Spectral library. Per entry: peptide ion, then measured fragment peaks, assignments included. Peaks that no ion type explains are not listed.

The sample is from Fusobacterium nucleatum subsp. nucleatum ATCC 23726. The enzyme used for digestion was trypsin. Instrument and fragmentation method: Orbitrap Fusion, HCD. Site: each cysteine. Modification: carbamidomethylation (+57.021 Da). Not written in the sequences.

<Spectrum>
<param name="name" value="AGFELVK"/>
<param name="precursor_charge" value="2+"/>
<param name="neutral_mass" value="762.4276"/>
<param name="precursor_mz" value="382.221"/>
<ions>
  <pt moz="84.04" ab="4" annotation="immonium E-H2O"/>
  <pt moz="84.08" ab="25" annotation="immonium K-NH3"/>
  <pt moz="86.10" ab="56" annotation="immonium L/I"/>
  <pt moz="101.07" ab="8" annotation="a2"/>
  <pt moz="102.06" ab="7" annotation="immonium E"/>
  <pt moz="120.08" ab="100" annotation="immonium F"/>
  <pt moz="129.07" ab="10" annotation="b2"/>
  <pt moz="129.10" ab="59" annotation="y1-H2O"/>
  <pt moz="130.09" ab="44" annotation="y1-NH3"/>
  <pt moz="147.11" ab="78" annotation="y1"/>
  <pt moz="228.17" ab="3" annotation="y2-H2O"/>
  <pt moz="246.18" ab="14" annotation="y2"/>
  <pt moz="334.14" ab="21" annotation="internal GFE"/>
  <pt moz="359.27" ab="5" annotation="y3"/>
  <pt moz="390.20" ab="4" annotation="internal FEL"/>
  <pt moz="447.23" ab="3" annotation="internal GFEL"/>
  <pt moz="470.30" ab="3" annotation="y4-H2O"/>
</ions>
</Spectrum>
Confidence: secure

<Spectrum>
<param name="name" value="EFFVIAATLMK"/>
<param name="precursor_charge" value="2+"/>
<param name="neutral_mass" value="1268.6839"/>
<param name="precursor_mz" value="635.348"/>
<ions>
  <pt moz="120.08" ab="100" annotation="immonium F"/>
  <pt moz="129.10" ab="22" annotation="y1-H2O"/>
  <pt moz="130.09" ab="7" annotation="y1-NH3"/>
  <pt moz="147.11" ab="19" annotation="y1"/>
  <pt moz="185.13" ab="5" annotation="internal IA"/>
  <pt moz="185.17" ab="7" annotation="internal VI-CO"/>
  <pt moz="187.14" ab="4" annotation="internal TL-CO"/>
  <pt moz="197.13" ab="7" annotation="internal TL-H2O"/>
  <pt moz="213.16" ab="4" annotation="internal VI"/>
  <pt moz="215.14" ab="9" annotation="internal TL"/>
  <pt moz="219.15" ab="17" annotation="internal FV-CO"/>
  <pt moz="226.12" ab="9" annotation="internal AAT-H2O"/>
  <pt moz="244.13" ab="10" annotation="internal AAT"/>
  <pt moz="247.14" ab="9" annotation="internal FV"/>
  <pt moz="249.12" ab="66" annotation="a2"/>
  <pt moz="259.11" ab="12" annotation="b2-H2O"/>
  <pt moz="277.12" ab="42" annotation="b2"/>
  <pt moz="278.15" ab="20" annotation="y2"/>
  <pt moz="357.21" ab="16" annotation="internal IAAT"/>
  <pt moz="391.24" ab="12" annotation="y3"/>
  <pt moz="406.18" ab="16" annotation="b3-H2O"/>
  <pt moz="424.19" ab="10" annotation="b3"/>
  <pt moz="492.29" ab="14" annotation="y4"/>
  <pt moz="505.24" ab="4" annotation="b4-H2O"/>
  <pt moz="563.32" ab="11" annotation="y5"/>
  <pt moz="747.44" ab="32" annotation="y7"/>
  <pt moz="846.51" ab="11" annotation="y8"/>
  <pt moz="993.58" ab="8" annotation="y9"/>
</ions>
</Spectrum>
Confidence: secure

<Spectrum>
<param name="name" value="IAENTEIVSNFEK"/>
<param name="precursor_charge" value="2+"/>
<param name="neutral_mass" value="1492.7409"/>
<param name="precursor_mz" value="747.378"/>
<ions>
  <pt moz="129.10" ab="39" annotation="y1-H2O"/>
  <pt moz="130.09" ab="16" annotation="y1-NH3"/>
  <pt moz="147.11" ab="32" annotation="y1"/>
  <pt moz="157.13" ab="64" annotation="a2"/>
  <pt moz="185.13" ab="77" annotation="b2"/>
  <pt moz="258.15" ab="18" annotation="y2-H2O"/>
  <pt moz="276.16" ab="17" annotation="y2"/>
  <pt moz="327.13" ab="22" annotation="internal ENT-H2O"/>
  <pt moz="342.20" ab="36" annotation="internal EIV"/>
  <pt moz="345.14" ab="15" annotation="internal ENT"/>
  <pt moz="349.15" ab="14" annotation="internal SNF"/>
  <pt moz="423.23" ab="27" annotation="y3"/>
  <pt moz="537.27" ab="29" annotation="y4"/>
  <pt moz="624.30" ab="100" annotation="y5"/>
  <pt moz="723.37" ab="87" annotation="y6"/>
  <pt moz="836.45" ab="66" annotation="y7"/>
  <pt moz="965.50" ab="41" annotation="y8"/>
  <pt moz="1066.54" ab="28" annotation="y9"/>
  <pt moz="1180.58" ab="25" annotation="y10"/>
  <pt moz="1309.63" ab="13" annotation="y11"/>
</ions>
</Spectrum>
Confidence: secure

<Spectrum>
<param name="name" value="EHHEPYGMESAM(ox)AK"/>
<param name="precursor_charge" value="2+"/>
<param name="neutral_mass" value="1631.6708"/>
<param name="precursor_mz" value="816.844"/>
<ions>
  <pt moz="147.11" ab="13" annotation="y1"/>
  <pt moz="201.12" ab="5" annotation="y2-NH3"/>
  <pt moz="218.15" ab="15" annotation="y2"/>
  <pt moz="239.11" ab="25" annotation="a2"/>
  <pt moz="249.10" ab="50" annotation="b2-H2O"/>
  <pt moz="267.11" ab="100" annotation="b2"/>
  <pt moz="275.13" ab="10" annotation="internal HH"/>
  <pt moz="301.19" ab="8" annotation="y3-CH4SO"/>
  <pt moz="318.15" ab="6" annotation="internal PYG"/>
  <pt moz="365.19" ab="9" annotation="y3"/>
  <pt moz="372.22" ab="6" annotation="y4-CH4SO"/>
  <pt moz="386.16" ab="72" annotation="b3-H2O"/>
  <pt moz="404.17" ab="50" annotation="b3"/>
  <pt moz="449.19" ab="4" annotation="internal PYGM"/>
  <pt moz="459.26" ab="16" annotation="y5-CH4SO"/>
  <pt moz="491.20" ab="8" annotation="b8++"/>
  <pt moz="505.22" ab="6" annotation="a4"/>
  <pt moz="515.20" ab="23" annotation="b4-H2O"/>
  <pt moz="523.26" ab="8" annotation="y5"/>
  <pt moz="533.21" ab="27" annotation="b4"/>
  <pt moz="578.23" ab="12" annotation="internal PYGME"/>
  <pt moz="588.30" ab="5" annotation="y6-CH4SO"/>
  <pt moz="590.23" ab="6" annotation="b10-H2O++"/>
  <pt moz="625.75" ab="5" annotation="b11-H2O++"/>
  <pt moz="652.29" ab="5" annotation="y6"/>
  <pt moz="776.36" ab="14" annotation="y8-CH4SO"/>
  <pt moz="840.36" ab="11" annotation="y8"/>
  <pt moz="939.43" ab="5" annotation="y9-CH4SO"/>
  <pt moz="1036.48" ab="86" annotation="y10-CH4SO"/>
  <pt moz="1100.48" ab="53" annotation="y10"/>
  <pt moz="1165.52" ab="17" annotation="y11-CH4SO"/>
  <pt moz="1229.52" ab="9" annotation="y11"/>
  <pt moz="1302.58" ab="10" annotation="y12-CH4SO"/>
</ions>
</Spectrum>
Confidence: secure

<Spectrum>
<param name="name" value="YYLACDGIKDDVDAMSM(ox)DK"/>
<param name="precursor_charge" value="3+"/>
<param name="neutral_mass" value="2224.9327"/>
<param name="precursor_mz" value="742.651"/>
<ions>
  <pt moz="262.14" ab="12" annotation="y2"/>
  <pt moz="299.14" ab="100" annotation="a2"/>
  <pt moz="327.13" ab="35" annotation="b2"/>
  <pt moz="333.09" ab="12" annotation="internal CDG"/>
  <pt moz="432.21" ab="12" annotation="y4-CH4SO"/>
  <pt moz="496.21" ab="13" annotation="y4"/>
  <pt moz="627.25" ab="7" annotation="y5"/>
  <pt moz="634.29" ab="13" annotation="y6-CH4SO"/>
  <pt moz="698.29" ab="14" annotation="y6"/>
  <pt moz="720.82" ab="7" annotation="y13++"/>
  <pt moz="749.31" ab="9" annotation="y7-CH4SO"/>
  <pt moz="813.31" ab="10" annotation="y7"/>
  <pt moz="861.87" ab="10" annotation="y16-CH4SO++"/>
  <pt moz="893.87" ab="9" annotation="y16++"/>
  <pt moz="1078.44" ab="15" annotation="y10-CH4SO"/>
  <pt moz="1142.44" ab="8" annotation="y10"/>
  <pt moz="1206.53" ab="14" annotation="y11-CH4SO"/>
</ions>
</Spectrum>
Confidence: secure